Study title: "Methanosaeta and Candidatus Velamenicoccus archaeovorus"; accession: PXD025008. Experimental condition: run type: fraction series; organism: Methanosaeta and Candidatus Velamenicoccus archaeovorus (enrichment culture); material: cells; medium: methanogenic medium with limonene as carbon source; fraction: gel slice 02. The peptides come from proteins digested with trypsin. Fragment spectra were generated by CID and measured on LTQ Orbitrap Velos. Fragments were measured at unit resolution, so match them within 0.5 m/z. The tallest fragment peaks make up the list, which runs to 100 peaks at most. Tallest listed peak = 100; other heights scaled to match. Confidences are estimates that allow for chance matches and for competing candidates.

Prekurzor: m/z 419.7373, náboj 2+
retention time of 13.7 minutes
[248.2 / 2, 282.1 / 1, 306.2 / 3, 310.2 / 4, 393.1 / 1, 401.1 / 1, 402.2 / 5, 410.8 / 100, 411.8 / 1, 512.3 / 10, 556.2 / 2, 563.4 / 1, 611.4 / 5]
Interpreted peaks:
410.8: prec-18(2+)
512.3: y4
Peptide: KPTTTYK
Reliability: speculative
Competing matches: none close
Neutral mass: 837.460 Da